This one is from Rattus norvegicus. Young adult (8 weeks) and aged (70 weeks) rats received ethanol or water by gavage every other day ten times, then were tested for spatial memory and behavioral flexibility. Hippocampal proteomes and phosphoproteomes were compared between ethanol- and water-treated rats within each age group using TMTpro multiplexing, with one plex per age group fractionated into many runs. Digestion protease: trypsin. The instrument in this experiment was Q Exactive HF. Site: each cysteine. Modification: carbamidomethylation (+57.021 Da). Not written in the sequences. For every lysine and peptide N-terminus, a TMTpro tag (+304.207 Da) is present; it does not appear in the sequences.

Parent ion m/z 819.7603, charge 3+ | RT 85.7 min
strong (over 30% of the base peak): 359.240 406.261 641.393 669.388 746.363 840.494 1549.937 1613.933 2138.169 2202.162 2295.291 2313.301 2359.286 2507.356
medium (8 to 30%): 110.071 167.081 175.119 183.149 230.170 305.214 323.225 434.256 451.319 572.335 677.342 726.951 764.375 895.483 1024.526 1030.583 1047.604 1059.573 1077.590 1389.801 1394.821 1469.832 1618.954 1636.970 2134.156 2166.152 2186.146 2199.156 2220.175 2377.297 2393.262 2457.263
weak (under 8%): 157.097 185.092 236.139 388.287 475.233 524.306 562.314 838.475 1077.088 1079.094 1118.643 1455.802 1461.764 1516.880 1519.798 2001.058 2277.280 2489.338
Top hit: EQDS(+79.97)PPM(+15.99)KPGVLDAIR - 0.99
Formula: C91[13C]14H176N23[15N]4O35PS
Calculated monoisotopic mass: 2456.2632 Da
Matched intensity: 35%
Source protein: Reticulon-1 (Rtn1, Q64548)
Position in protein: 482-497
Protein's organism: Rattus norvegicus
Measured neutral mass: 2456.259 Da
Stretches of unproven order: P6-K8, P9-D13, A14-I15
Assignments: 175.12 = y1; 305.21 = whole tag; 359.24 = y3; 406.26 = a1; 434.26 = b1; 562.31 = b2; 669.39 = y6-NH3; 677.34 = b3; 746.36 = b4-H3PO4; 840.49 = y8; 1516.88 = y11; 1519.80 = b8-H3PO4; 1549.94 = y12-CH4SO; 1613.93 = y12; 2001.06 = b13-H3PO4; 2457.26 = prec